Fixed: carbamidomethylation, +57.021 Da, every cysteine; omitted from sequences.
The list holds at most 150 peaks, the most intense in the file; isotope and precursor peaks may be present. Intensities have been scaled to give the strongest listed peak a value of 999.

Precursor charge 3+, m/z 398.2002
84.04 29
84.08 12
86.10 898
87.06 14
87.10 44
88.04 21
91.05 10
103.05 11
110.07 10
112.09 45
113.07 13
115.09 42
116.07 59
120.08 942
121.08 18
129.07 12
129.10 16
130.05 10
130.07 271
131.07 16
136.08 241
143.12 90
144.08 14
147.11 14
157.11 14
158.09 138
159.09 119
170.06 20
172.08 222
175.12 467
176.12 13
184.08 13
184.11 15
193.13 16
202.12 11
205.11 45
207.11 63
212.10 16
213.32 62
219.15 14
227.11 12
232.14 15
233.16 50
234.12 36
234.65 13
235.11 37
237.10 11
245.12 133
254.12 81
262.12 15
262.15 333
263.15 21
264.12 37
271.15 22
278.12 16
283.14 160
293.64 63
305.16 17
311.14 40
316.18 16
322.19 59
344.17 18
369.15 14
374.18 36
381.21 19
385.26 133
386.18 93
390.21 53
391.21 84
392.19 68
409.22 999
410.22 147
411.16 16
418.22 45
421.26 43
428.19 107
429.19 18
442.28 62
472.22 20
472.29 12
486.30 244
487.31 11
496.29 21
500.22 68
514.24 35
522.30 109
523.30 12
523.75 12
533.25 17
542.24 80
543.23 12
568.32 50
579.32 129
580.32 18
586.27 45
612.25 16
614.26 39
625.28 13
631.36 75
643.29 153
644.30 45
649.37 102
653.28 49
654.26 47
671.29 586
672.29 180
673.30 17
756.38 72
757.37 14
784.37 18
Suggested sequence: none found
Observed mass: 1191.579 Da

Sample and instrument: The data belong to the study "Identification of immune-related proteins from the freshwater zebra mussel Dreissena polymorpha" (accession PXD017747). Origin (species): Dreissena polymorpha. The peptides come from proteins digested with trypsin. The instrument in this experiment was Q Exactive HF.